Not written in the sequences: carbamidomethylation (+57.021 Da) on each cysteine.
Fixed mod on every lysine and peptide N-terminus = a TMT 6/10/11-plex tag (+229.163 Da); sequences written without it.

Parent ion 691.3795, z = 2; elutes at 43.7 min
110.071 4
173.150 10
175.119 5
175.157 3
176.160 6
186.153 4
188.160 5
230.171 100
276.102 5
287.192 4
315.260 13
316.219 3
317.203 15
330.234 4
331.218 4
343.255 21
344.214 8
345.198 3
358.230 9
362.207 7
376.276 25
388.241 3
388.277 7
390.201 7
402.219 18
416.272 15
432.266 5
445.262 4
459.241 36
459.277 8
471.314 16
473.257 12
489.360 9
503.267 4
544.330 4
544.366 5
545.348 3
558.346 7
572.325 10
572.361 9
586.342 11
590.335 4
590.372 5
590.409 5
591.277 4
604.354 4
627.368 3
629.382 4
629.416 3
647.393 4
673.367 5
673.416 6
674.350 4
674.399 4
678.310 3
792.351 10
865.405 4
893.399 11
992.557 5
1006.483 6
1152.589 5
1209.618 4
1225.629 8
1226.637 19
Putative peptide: CGGSSNTIK
Estimated confidence: very strong
Modifications: only the fixed ones | Elemental formula: C51[13C]8H102N14[15N]2O19S | Error: +0.5 ppm | Intensity explained: 35% | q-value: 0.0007 | Source protein: Catabolic L-serine/threonine dehydratase (CHA1, P25379) | Location: 316-324 | Neutral mass: 1380.744 Da | Specificity: one end was not made by the enzyme | Residues whose order the peaks leave open: G2-S4
Matched peaks:
  230.171 tag ion
  344.214 y4-NH3²⁺
  362.207 a1
  376.276 y1
  390.201 b1
  489.360 y2
  590.409 y3
  591.277 b4
  678.310 b5
  792.351 b6
  865.405 a7
  893.399 b7
  992.557 y8
  1006.483 b8

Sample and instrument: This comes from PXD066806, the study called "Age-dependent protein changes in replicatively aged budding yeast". This one is from Saccharomyces cerevisiae. The study asks which nuclear proteins change in abundance in the earliest stages of replicative aging in budding yeast. Nuclei from young daughter cells (about 0-2 generations) and moderately aged mother cells (about 6-7 generations) from mini-chemostat aging devices were compared by TMT proteomics, with 5 biological replicates per group multiplexed together. Nuclei isolated with a kit, bead-beaten in urea buffer, reduced, alkylated, methanol/chloroform precipitated, trypsin digested, C18 desalted, TMT labelled and pooled; nano C18 LC, 2 h gradient, Q Exactive HF-X, HCD MS2. Sample details: strain: BY4743 (diploid); material: isolated nuclei. Digested with trypsin.